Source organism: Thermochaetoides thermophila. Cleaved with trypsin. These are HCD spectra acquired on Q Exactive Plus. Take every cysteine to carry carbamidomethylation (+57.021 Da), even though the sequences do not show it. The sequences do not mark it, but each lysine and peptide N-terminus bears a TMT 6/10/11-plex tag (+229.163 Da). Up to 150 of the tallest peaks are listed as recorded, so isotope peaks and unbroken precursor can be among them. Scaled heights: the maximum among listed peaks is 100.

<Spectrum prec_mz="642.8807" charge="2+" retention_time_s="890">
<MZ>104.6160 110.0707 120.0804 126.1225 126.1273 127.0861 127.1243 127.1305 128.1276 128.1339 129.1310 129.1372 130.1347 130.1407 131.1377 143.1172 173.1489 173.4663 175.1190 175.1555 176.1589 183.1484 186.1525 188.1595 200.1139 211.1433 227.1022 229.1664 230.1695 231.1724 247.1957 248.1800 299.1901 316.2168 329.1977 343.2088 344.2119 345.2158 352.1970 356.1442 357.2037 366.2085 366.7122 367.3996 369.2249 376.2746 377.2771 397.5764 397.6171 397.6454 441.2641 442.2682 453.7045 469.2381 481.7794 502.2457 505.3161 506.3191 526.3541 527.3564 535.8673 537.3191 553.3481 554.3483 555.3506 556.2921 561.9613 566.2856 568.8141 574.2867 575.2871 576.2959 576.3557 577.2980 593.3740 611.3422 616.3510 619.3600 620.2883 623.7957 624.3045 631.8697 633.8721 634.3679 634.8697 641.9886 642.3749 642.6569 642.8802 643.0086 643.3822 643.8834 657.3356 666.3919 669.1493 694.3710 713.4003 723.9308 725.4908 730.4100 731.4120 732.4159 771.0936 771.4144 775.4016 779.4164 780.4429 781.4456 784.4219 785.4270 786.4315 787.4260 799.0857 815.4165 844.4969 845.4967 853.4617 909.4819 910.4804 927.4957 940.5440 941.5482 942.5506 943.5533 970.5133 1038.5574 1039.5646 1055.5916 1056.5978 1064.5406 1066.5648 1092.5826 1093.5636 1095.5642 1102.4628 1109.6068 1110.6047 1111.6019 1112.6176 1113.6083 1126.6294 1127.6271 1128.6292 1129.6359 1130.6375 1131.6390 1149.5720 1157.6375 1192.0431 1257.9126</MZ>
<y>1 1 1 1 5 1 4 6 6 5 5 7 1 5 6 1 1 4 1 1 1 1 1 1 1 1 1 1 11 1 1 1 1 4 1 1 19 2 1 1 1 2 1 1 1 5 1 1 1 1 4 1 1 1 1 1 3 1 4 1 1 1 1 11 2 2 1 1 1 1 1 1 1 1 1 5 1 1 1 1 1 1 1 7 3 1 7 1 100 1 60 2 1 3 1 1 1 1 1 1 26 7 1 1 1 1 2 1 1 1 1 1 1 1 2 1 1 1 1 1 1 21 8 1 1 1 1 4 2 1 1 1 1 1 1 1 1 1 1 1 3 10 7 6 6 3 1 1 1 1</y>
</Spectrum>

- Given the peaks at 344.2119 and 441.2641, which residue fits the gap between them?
  With a residue mass of 97.0528, proline (P) matches the gap of 97.0522.

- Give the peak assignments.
  376.2746 y1; 505.3161 y2; 731.4120 y4; 366.2085 y4^2; 844.4969 y5; 941.5482 y6; 344.2119 b1; 441.2641 b2; 554.3483 b3; 780.4429 b5; 909.4819 b6; 616.3510 y3-H2O; 713.4003 y4-H2O; 357.2037 y4-H2O^2; 537.3191 b3-NH3; 316.2168 a1; 526.3541 a3; 633.8721 precursor-H2O^2; 642.8802 precursor^2; 183.1484 internal PL-CO; 211.1433 internal PL; 227.1022 internal PE; 356.1442 internal PEE; 230.1695 intact tag; 126.1225 tag reporter; 126.1273 tag reporter; 127.1243 tag reporter; 127.1305 tag reporter; 128.1276 tag reporter; 128.1339 tag reporter; 129.1310 tag reporter; 129.1372 tag reporter; 130.1347 tag reporter; 130.1407 tag reporter; 131.1377 tag reporter; 231.1724 intact tag+i; 345.2158 b1+i; 366.7122 y4^2+i; 377.2771 y1+i; 442.2682 b2+i; 506.3191 y2+i; 527.3564 a3+i; 555.3506 b3+i; 643.3822 precursor^2+i; 643.8834 precursor^2+2i; 732.4159 y4+i; 781.4456 b5+i; 845.4967 y5+i; 910.4804 b6+i; 942.5506 y6+i; 943.5533 y6+2i

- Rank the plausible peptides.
  NPLPEEK
Probability correct: 0.99
Other possibilities: none

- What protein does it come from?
  glycerol-3-phosphate dehydrogenase (CTHT_0001210, G0RZ04, Chaetomium thermophilum), residues 378 to 384.